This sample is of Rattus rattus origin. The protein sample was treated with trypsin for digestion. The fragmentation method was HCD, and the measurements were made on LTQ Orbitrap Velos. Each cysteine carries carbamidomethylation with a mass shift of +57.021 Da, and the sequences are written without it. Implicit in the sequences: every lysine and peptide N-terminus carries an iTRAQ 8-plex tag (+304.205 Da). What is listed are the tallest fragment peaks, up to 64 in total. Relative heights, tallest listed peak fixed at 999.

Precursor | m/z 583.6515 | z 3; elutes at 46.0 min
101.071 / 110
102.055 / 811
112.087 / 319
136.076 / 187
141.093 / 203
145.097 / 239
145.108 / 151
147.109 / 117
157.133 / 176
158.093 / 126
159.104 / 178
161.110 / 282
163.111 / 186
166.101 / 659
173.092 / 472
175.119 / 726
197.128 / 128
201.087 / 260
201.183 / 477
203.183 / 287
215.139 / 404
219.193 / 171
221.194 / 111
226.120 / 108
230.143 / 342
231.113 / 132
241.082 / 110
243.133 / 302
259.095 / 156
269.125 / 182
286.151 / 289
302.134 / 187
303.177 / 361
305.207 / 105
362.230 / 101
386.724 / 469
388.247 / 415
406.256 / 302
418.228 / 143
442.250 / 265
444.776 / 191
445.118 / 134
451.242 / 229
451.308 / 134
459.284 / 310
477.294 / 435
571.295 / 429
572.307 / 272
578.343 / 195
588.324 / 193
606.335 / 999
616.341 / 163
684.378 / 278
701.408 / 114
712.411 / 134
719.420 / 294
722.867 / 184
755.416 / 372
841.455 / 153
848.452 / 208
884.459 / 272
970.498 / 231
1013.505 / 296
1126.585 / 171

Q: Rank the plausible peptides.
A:
1) TAELEEALERQR - 99%

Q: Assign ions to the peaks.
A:
mz,ion
175.119,y1+
303.177,y2+
459.284,y3+
230.143,y3++
588.324,y4+
701.408,y5+
386.724,y6++
451.242,y7++
572.307,y9++
406.256,b1+
477.294,b2+
606.335,b3+
719.420,b4+
848.452,b5+
158.093,y1-NH3+
286.151,y2-NH3+
442.250,y3-NH3+
571.295,y4-NH3+
684.378,y5-NH3+
755.416,y6-NH3+
884.459,y7-NH3+
1013.505,y8-NH3+
1126.585,y9-NH3+
578.343,a3+
173.092,int. AE-CO
201.087,int. AE
215.139,int. EL-CO
241.082,int. EE-H2O
243.133,int. EL
259.095,int. EE
101.071,immonium Q
102.055,immonium E
112.087,immonium R-NH3
305.207,tag ion